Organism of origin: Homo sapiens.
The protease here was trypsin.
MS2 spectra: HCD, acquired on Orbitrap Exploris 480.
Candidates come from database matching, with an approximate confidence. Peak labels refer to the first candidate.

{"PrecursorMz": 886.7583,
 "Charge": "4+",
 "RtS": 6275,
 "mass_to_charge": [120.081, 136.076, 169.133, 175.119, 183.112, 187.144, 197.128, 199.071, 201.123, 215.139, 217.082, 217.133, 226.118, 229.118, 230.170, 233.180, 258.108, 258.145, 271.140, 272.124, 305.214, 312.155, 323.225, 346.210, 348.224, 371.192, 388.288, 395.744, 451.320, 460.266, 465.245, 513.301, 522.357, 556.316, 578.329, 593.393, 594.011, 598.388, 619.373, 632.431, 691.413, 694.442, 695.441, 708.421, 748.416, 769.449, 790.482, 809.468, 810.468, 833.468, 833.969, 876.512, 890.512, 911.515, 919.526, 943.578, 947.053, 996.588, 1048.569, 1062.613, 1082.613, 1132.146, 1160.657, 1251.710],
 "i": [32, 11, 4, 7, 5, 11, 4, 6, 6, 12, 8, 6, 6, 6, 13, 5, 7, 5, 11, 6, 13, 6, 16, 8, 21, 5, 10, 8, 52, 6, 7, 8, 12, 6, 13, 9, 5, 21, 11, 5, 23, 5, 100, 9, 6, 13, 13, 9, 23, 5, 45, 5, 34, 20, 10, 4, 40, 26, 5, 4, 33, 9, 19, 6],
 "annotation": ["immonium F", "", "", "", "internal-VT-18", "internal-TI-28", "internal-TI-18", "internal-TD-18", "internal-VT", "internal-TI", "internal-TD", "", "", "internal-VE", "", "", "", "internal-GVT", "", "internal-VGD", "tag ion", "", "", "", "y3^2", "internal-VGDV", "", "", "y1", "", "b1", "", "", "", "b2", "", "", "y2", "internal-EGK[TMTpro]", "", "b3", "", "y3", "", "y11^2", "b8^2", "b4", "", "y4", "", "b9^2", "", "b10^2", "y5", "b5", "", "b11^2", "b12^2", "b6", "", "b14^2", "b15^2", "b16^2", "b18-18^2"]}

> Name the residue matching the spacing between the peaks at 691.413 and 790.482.
Peak-to-peak difference 99.069; matches valine (V), residue mass 99.068.

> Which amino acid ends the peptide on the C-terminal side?
Lysine, symbol K.

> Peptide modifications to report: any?
Yes. The peptide carries the following: a TMTpro tag on the N-terminus, carbamidomethylation on C1, a TMTpro tag on K8 and a TMTpro tag on K24.

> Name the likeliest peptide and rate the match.
[TMTpro]-C[Carbamidomethyl]IIVEEGK[TMTpro]EILVGDVGVTITDPFK[TMTpro]
Confidence in the match: high

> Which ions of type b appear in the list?
b1, b2, b3, b4, b5, b6, b8, b9, b10, b11, b12, b14, b15 and b16.

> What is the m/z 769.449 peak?
The peak at m/z 769.449 is assigned to b8^2, which represents the first 8 residues (CIIVEEGK), charge 2+.

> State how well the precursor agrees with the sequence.
The expected m/z is 886.7596, making the error -1.4 ppm.

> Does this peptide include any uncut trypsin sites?
1 left uncut: after K8.